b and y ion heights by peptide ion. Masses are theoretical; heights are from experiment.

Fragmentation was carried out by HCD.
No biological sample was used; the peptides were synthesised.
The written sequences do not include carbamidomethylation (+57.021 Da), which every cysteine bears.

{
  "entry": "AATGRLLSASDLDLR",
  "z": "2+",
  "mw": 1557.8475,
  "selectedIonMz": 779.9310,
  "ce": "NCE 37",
  "mz_values": [143.081, 175.119, 288.203, 403.230, 457.252, 516.314, 570.336, 683.420, 718.373, 770.452, 789.410, 841.489, 876.442, 928.521, 989.526, 1043.548, 1102.610, 1156.632, 1271.659],
  "intensity_values": [3, 17, 100, 1, 5, 12, 2, 3, 2, 1, 4, 2, 10, 1, 8, 29, 7, 1, 46],
  "ion": ["b2", "y1", "y2", "y3", "b5", "y4", "b6", "b7", "y6", "b8", "y7", "b9", "y8", "b10", "y9", "b11", "y10", "b12", "b13"]
}

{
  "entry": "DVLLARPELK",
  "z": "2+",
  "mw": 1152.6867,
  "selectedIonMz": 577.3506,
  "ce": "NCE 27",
  "mz_values": [147.113, 215.103, 260.197, 328.187, 413.761, 441.271, 447.756, 470.303, 486.292, 504.298, 512.308, 519.837, 642.393, 668.409, 713.430, 826.515, 894.504, 939.599, 1007.588],
  "intensity_values": [27, 78, 72, 66, 14, 12, 2, 100, 18, 2, 2, 34, 19, 21, 78, 88, 80, 67, 31],
  "ion": ["y1", "b2", "y2", "b3", "y7^2", "b4", "b8^2", "y8^2", "y4", "b9^2", "b5", "y9^2", "y5", "b6", "y6", "y7", "b8", "y8", "b9"]
}

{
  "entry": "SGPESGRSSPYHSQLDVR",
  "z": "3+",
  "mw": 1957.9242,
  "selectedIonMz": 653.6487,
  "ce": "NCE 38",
  "mz_values": [145.061, 175.119, 242.114, 274.187, 371.156, 389.214, 423.191, 427.728, 471.717, 502.298, 621.779, 630.357, 665.295, 671.311, 717.389, 729.324, 751.379, 758.343, 794.895, 843.379, 845.375, 854.448, 859.416, 907.943, 936.453, 942.428, 1017.511, 1105.491, 1114.564, 1242.550],
  "intensity_values": [3, 14, 2, 100, 1, 2, 2, 5, 1, 3, 4, 9, 4, 3, 36, 2, 2, 2, 7, 4, 10, 12, 6, 5, 1, 1, 3, 22, 3, 2],
  "ion": ["b2", "y1", "b3", "y2", "b4", "y3", "b9^2", "y7^2", "b10^2", "y4", "b12^2", "y5", "b13^2", "b7", "y6", "b14^2", "y13^2", "b8", "y14^2", "b16^2", "b9", "y7", "y15^2", "y16^2", "y17^2", "b10", "y8", "b11", "y9", "b12"]
}

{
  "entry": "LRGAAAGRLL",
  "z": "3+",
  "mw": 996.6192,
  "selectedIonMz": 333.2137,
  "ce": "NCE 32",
  "mz_values": [132.102, 164.111, 245.186, 270.192, 299.177, 327.214, 377.228, 398.251, 401.287, 442.775, 458.309, 469.288, 529.346, 600.383],
  "intensity_values": [4, 1, 9, 8, 2, 21, 8, 55, 4, 3, 100, 43, 69, 8],
  "ion": ["y1", "b3^2", "y2", "b2", "b7^2", "b3", "b8^2", "b4", "y3", "y9^2", "y4", "b5", "y5", "y6"]
}